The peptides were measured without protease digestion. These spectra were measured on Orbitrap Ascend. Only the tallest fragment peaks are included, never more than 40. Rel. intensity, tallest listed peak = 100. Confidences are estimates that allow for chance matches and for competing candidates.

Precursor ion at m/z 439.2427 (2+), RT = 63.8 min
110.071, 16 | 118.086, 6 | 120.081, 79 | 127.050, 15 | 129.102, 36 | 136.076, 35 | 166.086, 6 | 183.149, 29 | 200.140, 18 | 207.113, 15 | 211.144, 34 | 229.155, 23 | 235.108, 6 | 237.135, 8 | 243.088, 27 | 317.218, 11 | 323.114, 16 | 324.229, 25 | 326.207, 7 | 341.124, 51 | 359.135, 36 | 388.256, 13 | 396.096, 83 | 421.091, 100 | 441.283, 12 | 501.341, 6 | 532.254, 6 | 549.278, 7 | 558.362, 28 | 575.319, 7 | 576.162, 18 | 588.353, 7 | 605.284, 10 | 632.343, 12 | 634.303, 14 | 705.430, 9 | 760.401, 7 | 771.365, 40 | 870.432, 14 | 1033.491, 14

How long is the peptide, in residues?
9 residues in total.

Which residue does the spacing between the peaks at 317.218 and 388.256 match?
The gap equals 71.038 and corresponds to alanine (A), which has a residue mass of 71.037.

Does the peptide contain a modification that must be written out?
None.

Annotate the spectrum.
118.086 is y1+; 317.218 is y3+; 388.256 is y4+; 501.341 is y5+; 558.362 is y6+; 705.430 is y7+; 760.401 is b8+; 359.135 is b4-H2O+; 120.081 is F immonium

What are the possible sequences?
GDFGLAKAV
Confidence: 99%

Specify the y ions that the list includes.
y1, y3, y4, y5, y6 and y7.